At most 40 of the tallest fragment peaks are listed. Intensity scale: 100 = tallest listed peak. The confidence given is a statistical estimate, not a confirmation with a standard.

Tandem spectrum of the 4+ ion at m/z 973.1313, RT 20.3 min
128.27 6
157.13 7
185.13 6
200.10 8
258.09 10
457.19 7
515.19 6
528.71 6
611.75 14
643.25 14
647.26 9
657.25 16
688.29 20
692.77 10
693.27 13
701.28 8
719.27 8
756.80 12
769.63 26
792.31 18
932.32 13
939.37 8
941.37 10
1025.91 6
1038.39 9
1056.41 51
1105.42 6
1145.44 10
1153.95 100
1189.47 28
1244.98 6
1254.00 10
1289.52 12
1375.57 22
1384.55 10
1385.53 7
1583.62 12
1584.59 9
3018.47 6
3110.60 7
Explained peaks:
- y(5), 719.27
- y(7), 939.37
- y(12), 1375.57
- y(12)++, 688.29
- y(18)++, 1105.42
- y(19)++, 1153.95
- y(19)+++, 769.63
- y(20)++, 1189.47
- b(2), 185.13
- b(9), 941.37
- b(10), 1056.41
- b(10)++, 528.71
- b(12)++, 657.25
- b(13)++, 692.77
- b(14)++, 756.80
- b(15), 1583.62
- b(15)++, 792.31
- y(19)-NH3++, 1145.44
- y(21)-NH3++, 1244.98
- b(10)-H2O, 1038.39
- a(2), 157.13
- AQ internal, 200.10
- PC(cam) internal, 258.09
- PC(cam)AQ internal, 457.19
- PC(cam)EQ internal, 515.19
- PC(cam)EQQ internal, 643.25
- b(13)++ iso1, 693.27
Candidate: LAADGHSC(cam)EDPC(cam)AQAPC(cam)EQQC(cam)EPGGPQGYSC(cam)HC(cam)R [good]
Molecular formula: C152H229N51O58S6 | Theoretical neutral mass: 3888.4862 Da | Explained intensity: 79% | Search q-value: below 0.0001 | From protein: Endosialin (Cd248, Q91V98) | Residues: 264-297 | Observed mass: 3888.496 Da | Residues whose order the peaks leave open: L1-A2, A3-E9, P11-C12, C17-E22, P23-Q27, G28-Y29, S30-R34

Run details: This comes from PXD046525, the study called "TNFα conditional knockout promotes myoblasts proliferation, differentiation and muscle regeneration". The sample comes from Mus musculus. Experimental condition: material: primary myoblasts; genotype: floxed control (Tnf flox); time: 2 days differentiation; extract: nuclear protein fraction. Enzyme: trypsin. Instrument = Orbitrap Exploris 480; fragmentation = HCD.